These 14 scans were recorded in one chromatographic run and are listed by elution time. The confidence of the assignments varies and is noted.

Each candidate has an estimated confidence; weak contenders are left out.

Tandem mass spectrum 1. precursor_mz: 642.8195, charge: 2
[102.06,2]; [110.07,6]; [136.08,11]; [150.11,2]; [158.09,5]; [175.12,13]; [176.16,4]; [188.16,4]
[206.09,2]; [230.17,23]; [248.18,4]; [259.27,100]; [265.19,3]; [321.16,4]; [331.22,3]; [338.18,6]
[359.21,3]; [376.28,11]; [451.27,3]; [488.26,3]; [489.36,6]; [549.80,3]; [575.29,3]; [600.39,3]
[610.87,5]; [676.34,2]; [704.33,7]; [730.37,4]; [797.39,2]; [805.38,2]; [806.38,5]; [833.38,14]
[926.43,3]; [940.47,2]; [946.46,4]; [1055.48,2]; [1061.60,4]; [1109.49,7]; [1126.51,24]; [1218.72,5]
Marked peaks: 175.12 y(1); 338.18 y(2); 451.27 y(3); 359.21 b(1); 488.26 b(2); 575.29 b(3); 704.33 b(4); 833.38 b(5); 946.46 b(6); 158.09 y(1)-NH3; 321.16 y(2)-NH3; 331.22 a(1); 676.34 a(4); 805.38 a(5); 102.06 Imm-E; 136.08 Imm-Y; 230.17 cleaved tag; 806.38 a(5) isotope
Leading candidate: (+229.16)-EESEELYR with an M+1 precursor
Match confidence: high
Competing matches: none close

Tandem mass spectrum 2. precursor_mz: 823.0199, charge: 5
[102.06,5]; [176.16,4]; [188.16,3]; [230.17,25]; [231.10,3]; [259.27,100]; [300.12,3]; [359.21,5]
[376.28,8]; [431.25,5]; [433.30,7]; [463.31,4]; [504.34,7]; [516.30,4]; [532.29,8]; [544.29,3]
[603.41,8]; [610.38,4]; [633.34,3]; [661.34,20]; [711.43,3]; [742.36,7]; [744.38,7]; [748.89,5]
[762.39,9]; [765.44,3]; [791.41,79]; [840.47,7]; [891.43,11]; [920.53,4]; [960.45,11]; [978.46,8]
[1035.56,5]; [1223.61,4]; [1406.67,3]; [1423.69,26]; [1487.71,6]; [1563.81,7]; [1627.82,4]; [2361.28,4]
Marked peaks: 376.28 y(1); 433.30 y(2); 504.34 y(3); 603.41 y(4); 920.53 y(7); 1035.56 y(8); 431.25 b(2); 532.29 b(3); 661.34 b(4); 762.39 b(5); 891.43 b(6); 978.46 b(7); 744.38 b(5)-H2O; 960.45 b(7)-H2O; 633.34 a(4); 102.06 Imm-E; 230.17 cleaved tag
Leading candidate: (+229.16)-SNTETESVNTETQTHN(+0.98)K(+229.16)ENK(+229.16)N(+0.98)DTTDVAGK(+229.16)
Match confidence: very low
Competing matches: (+229.16)-SNTETESVNTETQTHNK(+229.16)EN(+0.98)K(+229.16)N(+0.98)DTTDVAGK(+229.16) (very low); (+229.16)-SNTETESVN(+0.98)TETQTHNK(+229.16)ENK(+229.16)N(+0.98)DTTDVAGK(+229.16) (very low); (+229.16)-SNTETESVNTETQTHN(+0.98)K(+229.16)EN(+0.98)K(+229.16)NDTTDVAGK(+229.16) (very low)
Too few site-determining ions to place the modification firmly.

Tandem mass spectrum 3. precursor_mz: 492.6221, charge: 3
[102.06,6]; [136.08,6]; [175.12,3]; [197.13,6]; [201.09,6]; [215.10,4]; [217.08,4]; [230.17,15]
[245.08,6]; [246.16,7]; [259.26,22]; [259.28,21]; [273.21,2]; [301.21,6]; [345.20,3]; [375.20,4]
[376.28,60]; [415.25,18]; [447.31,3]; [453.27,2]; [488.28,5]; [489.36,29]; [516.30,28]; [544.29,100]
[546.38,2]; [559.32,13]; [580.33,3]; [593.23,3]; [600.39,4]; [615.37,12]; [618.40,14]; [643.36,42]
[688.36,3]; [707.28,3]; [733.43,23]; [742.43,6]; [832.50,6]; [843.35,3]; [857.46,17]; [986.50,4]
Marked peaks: 376.28 y(1); 489.36 y(2); 618.40 y(3); 733.43 y(4); 832.50 y(5); 301.21 b(1); 415.25 b(2); 544.29 b(3); 643.36 b(4); 742.43 b(5); 857.46 b(6); 986.50 b(7); 600.39 y(3)-H2O; 273.21 a(1); 516.30 a(3); 615.37 a(4); 215.10 int VD; 217.08 int DE-CO; 245.08 int DE; 102.06 Imm-E; 230.17 cleaved tag
Leading candidate: (+229.16)-ANEVVDEIK(+229.16) with an M+1 precursor
Match confidence: high
Competing matches: none close

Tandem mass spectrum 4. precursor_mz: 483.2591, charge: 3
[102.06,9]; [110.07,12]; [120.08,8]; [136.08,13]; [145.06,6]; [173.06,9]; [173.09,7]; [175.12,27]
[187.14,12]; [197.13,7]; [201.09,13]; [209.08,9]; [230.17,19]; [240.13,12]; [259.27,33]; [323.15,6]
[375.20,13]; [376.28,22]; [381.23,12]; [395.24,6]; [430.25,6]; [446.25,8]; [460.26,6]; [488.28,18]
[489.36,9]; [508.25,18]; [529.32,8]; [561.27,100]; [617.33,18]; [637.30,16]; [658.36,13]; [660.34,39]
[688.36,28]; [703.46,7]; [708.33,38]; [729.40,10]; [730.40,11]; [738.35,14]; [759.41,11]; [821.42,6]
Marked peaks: 175.12 y(1); 375.20 y(3); 488.28 y(4); 617.33 y(5); 688.36 y(6); 446.25 b(2); 561.27 b(3); 660.34 b(4); 759.41 b(5); 173.09 int AE-CO; 201.09 int AE; 102.06 Imm-E; 230.17 cleaved tag
Leading candidate: (+229.16)-TDDVVAEIAER with an M+1 precursor
Match confidence: high
Competing matches: none close

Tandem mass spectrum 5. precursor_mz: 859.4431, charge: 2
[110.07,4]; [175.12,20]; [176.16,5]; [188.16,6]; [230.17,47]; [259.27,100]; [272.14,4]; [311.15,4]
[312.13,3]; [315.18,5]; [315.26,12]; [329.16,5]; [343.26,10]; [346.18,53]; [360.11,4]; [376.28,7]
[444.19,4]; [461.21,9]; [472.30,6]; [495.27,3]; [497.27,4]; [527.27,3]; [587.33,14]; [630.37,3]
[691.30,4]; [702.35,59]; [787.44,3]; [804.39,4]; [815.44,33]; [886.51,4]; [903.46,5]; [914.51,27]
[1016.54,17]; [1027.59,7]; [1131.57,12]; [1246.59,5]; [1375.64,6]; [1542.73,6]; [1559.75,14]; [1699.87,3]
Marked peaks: 175.12 y(1); 346.18 y(3); 461.21 y(4); 691.30 y(6); 804.39 y(7); 903.46 y(8); 1016.54 y(9); 1131.57 y(10); 1246.59 y(11); 1375.64 y(12); 343.26 b(1); 472.30 b(2); 587.33 b(3); 702.35 b(4); 815.44 b(5); 914.51 b(6); 1027.59 b(7); 272.14 y(2)-NH3; 329.16 y(3)-NH3; 444.19 y(4)-NH3; 315.26 a(1); 787.44 a(5); 886.51 a(6); 360.11 int EDD; 230.17 cleaved tag
Leading candidate: (+229.16)-IEDDIVITEN(+0.98)GNR
Match confidence: high
Competing matches: none close

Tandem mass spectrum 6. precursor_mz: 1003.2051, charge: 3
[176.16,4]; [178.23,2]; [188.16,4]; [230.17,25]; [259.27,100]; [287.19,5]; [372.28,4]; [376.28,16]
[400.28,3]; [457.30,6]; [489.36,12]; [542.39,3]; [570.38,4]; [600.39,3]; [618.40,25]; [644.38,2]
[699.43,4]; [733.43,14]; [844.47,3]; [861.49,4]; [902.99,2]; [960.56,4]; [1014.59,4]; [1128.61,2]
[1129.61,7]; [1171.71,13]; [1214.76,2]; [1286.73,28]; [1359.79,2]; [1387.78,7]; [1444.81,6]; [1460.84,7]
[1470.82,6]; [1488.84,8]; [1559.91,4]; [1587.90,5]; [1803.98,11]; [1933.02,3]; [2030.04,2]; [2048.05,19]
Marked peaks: 376.28 y(1); 489.36 y(2); 618.40 y(3); 733.43 y(4); 861.49 y(5); 960.56 y(6); 287.19 b(1); 400.28 b(2); 457.30 b(3); 570.38 b(4); 699.43 b(5); 1171.71 b(7); 1286.73 b(8); 1387.78 b(9); 1488.84 b(10); 1587.90 b(11); 1803.98 b(13); 1933.02 b(14); 2048.05 b(15); 600.39 y(3)-H2O; 844.47 y(5)-NH3; 1470.82 b(10)-H2O; 2030.04 b(15)-H2O; 372.28 a(2); 542.39 a(4); 1359.79 a(9); 1460.84 a(10); 1559.91 a(11); 230.17 cleaved tag
Leading candidate: (+229.16)-GLGIEK(+229.16)DDTTVTDEDVQN(+0.98)ELK(+229.16)
Match confidence: high
Competing matches: none close

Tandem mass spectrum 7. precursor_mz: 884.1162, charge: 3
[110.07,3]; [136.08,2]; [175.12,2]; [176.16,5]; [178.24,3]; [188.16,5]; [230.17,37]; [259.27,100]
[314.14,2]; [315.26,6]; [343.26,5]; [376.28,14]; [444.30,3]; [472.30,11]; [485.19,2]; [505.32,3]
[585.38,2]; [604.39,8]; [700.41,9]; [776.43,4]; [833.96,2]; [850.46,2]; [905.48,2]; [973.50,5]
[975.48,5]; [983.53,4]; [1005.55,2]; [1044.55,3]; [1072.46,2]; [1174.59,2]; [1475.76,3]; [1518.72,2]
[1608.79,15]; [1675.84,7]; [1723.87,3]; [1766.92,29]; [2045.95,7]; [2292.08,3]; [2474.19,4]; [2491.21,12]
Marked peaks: 376.28 y(1); 505.32 y(2); 604.39 y(3); 776.43 y(5); 905.48 y(6); 1475.76 y(11); 1675.84 y(13); 343.26 b(1); 472.30 b(2); 585.38 b(3); 700.41 b(4); 973.50 b(7); 1044.55 b(8); 2045.95 y(17)-H2O; 315.26 a(1); 444.30 a(2); 230.17 cleaved tag
Leading candidate: (+229.16)-LEIN(+0.98)GTDAEAERDVEGDVEK(+229.16) with an M+2 precursor
Match confidence: fairly high
Competing matches: none close

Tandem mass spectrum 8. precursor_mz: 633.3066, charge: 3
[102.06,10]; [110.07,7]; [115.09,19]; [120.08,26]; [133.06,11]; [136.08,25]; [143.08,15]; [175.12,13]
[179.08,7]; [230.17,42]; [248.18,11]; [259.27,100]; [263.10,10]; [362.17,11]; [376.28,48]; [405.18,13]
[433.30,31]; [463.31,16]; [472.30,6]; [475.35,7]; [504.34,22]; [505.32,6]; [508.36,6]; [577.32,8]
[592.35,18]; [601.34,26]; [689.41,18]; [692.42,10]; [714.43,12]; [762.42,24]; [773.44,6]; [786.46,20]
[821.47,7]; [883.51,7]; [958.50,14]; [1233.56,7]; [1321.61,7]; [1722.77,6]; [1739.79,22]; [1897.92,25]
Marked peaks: no ion series assigned
Leading candidate: unassigned

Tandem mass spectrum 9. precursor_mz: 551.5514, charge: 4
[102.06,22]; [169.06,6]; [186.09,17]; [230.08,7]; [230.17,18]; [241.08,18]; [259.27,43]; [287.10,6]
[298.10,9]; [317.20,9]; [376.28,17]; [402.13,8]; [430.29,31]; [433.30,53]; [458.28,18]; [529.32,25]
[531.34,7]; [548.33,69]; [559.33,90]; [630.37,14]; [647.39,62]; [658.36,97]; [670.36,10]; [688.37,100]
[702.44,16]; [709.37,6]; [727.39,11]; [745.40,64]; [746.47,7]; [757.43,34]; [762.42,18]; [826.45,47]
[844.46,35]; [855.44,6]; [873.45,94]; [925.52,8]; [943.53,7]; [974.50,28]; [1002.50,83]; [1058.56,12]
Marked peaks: 376.28 y(1); 433.30 y(2); 548.33 y(3); 647.39 y(4); 746.47 y(5); 458.28 b(2); 529.32 b(3); 658.36 b(4); 757.43 b(5); 844.46 b(6); 943.53 b(7); 1058.56 b(8); 630.37 y(4)-NH3; 826.45 b(6)-H2O; 925.52 b(7)-H2O; 430.29 a(2); 230.08 int NN(+0.98); 287.10 int DGN; 402.13 int DGNN(+0.98); 102.06 Imm-E; 230.17 cleaved tag
Leading candidate: (+229.16)-LDAEVSVDGNN(+0.98)LVVN(+0.98)GK(+229.16)
Match confidence: low
Competing matches: (+229.16)-LDAEVSVDGN(+0.98)NLVVN(+0.98)GK(+229.16) (low)
Too few site-determining ions to place the modification firmly.

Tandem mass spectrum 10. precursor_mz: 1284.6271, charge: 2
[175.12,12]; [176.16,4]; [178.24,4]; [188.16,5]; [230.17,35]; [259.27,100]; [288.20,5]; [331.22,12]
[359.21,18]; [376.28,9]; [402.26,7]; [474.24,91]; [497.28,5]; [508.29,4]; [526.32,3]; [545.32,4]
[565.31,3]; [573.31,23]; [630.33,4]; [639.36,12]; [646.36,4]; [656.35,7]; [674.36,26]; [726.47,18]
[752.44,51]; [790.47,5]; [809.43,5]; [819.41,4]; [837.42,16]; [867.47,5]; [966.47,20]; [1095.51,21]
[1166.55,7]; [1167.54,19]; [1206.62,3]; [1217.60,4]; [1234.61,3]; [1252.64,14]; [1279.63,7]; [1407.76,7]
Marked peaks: 175.12 y(1); 288.20 y(2); 359.21 b(1); 474.24 b(2); 573.31 b(3); 674.36 b(4); 837.42 b(5); 966.47 b(6); 1095.51 b(7); 1166.55 b(8); 1279.63 b(9); 639.36 y(7)-CH4SO; 752.44 y(8)-CH4SO; 867.47 y(9)-CH4SO; 1407.76 y(14)-CH4SO; 656.35 b(4)-H2O; 819.41 b(5)-H2O; 331.22 a(1); 545.32 a(3); 646.36 a(4); 809.43 a(5); 230.17 cleaved tag; 1167.54 b(8) isotope
Leading candidate: (+229.16)-EDVTYEEAIENIDIGGPGM(+15.99)LR with an M+2 precursor
Match confidence: low
Competing matches: (+229.16)-EDVTYEEAIEN(+0.98)IDIGGPGM(+15.99)LR with an M+1 precursor (very low); (+229.16)-EDVTYEEAIENIDIGGP(+15.99)GMLR with an M+2 precursor (very low)

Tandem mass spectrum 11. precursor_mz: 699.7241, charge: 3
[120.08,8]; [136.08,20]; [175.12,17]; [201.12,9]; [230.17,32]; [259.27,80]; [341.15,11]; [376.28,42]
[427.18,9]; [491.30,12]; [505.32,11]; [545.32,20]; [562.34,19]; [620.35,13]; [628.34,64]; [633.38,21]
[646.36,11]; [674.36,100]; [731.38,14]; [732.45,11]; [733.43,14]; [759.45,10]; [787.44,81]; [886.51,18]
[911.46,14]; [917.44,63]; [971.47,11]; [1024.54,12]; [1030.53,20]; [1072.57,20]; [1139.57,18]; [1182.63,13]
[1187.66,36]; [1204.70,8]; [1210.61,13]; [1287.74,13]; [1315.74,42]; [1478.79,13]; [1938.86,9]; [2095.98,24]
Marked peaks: 376.28 y(1); 491.30 y(2); 562.34 y(3); 633.38 y(4); 732.45 y(5); 971.47 b(9); 1139.57 b(11); 545.32 y(3)-NH3; 230.17 cleaved tag
Leading candidate: LTAQEIEDAPAIIVAADK(+229.16)
Match confidence: fairly high
Competing matches: (+229.16)-SVEELVADLNAVPENIR (very low)
The fragments do not clearly separate these candidates.

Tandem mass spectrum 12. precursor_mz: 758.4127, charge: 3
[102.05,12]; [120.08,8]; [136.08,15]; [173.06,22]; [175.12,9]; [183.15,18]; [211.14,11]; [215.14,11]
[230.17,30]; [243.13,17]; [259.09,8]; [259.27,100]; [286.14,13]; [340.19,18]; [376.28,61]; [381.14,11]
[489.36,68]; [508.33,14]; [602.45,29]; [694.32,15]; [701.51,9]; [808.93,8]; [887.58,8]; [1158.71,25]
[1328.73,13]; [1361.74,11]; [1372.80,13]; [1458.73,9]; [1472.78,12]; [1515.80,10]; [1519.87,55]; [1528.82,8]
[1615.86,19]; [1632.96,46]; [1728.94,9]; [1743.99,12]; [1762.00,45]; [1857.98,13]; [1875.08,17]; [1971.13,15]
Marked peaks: 376.28 y(1); 489.36 y(2); 602.45 y(3); 701.51 y(4); 887.58 y(6); 1158.71 y(8); 1372.80 y(10); 1519.87 y(11); 1632.96 y(12); 1762.00 y(13); 1875.08 y(14); 1743.99 y(13)-H2O; 381.14 b(4)-H2O; 102.05 a(1); 173.06 int GD; 183.15 int PL-CO; 211.14 int PL; 215.14 int LE-CO; 243.13 int LE; 286.14 int GEV; 340.19 int PLE; 120.08 Imm-F; 230.17 cleaved tag
Leading candidate: EGDPLEIFVDRDGEVILK(+229.16)
Match confidence: high
Competing matches: none close

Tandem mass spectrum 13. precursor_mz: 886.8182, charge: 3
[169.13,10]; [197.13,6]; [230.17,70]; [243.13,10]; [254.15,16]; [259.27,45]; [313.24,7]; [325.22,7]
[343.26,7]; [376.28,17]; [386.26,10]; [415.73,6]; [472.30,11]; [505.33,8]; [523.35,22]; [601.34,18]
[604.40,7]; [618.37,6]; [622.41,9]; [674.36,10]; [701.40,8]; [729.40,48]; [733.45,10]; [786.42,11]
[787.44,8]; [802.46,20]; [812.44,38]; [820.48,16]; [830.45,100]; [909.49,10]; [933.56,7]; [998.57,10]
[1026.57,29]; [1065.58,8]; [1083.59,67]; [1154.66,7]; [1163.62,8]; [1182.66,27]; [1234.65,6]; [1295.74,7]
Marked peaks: 376.28 y(1); 523.35 y(2); 622.41 y(3); 733.45 y(4); 820.48 y(5); 933.56 y(6); 1163.62 y(8); 1234.65 y(9); 343.26 b(1); 472.30 b(2); 601.34 b(3); 729.40 b(4); 830.45 b(5); 1026.57 b(7); 1083.59 b(8); 1182.66 b(9); 1295.74 b(10); 505.33 y(2)-H2O; 604.40 y(3)-H2O; 812.44 b(5)-H2O; 909.49 b(6)-H2O; 1065.58 b(8)-H2O; 701.40 a(4); 802.46 a(5); 998.57 a(7); 1154.66 a(9); 169.13 int PV-CO; 197.13 int PV; 243.13 int LE; 254.15 int PVG; 230.17 cleaved tag
Leading candidate: (+229.16)-IEEQTPVGVLEADDLSE(-18.01)VFK(+229.16)
Match confidence: medium
Competing matches: (+229.16)-IEEQTPVGVLEADDLS(-18.01)EVFK(+229.16) (very low)
Too few site-determining ions to place the modification firmly.

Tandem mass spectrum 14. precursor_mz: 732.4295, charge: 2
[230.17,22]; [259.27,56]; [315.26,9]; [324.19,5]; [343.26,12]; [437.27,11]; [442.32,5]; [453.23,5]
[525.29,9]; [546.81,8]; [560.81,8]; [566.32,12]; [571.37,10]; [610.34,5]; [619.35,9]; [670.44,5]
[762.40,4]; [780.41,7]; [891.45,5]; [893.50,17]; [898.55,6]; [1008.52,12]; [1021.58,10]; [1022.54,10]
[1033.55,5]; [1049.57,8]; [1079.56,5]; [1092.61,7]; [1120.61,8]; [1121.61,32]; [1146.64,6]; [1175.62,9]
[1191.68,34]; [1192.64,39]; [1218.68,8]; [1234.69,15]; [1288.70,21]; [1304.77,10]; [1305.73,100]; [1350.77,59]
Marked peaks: 566.32 y(5); 893.50 y(8); 1022.54 y(9); 1121.61 y(10); 343.26 b(1); 442.32 b(2); 571.37 b(3); 670.44 b(4); 898.55 b(6); 1049.57 b(7); 1120.61 b(8); 315.26 a(1); 1021.58 a(7); 1092.61 a(8); 230.17 cleaved tag
Leading candidate: (+229.16)-LVEVVEEAVII plus a sodium ion in place of a proton (+21.982 Da), site not determined
Match confidence: fairly high
Competing matches: none close

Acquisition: Source organism: Bacillus subtilis PY79. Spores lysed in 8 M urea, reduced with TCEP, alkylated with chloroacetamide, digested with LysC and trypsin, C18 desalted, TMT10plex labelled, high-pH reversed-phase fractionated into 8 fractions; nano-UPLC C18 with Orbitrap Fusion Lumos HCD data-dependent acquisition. Recorded for this sample: strain: PY79; material: mature spores; extract: high pH reversed-phase peptide fraction; fraction: 1. Proteolysis was carried out with trypsin.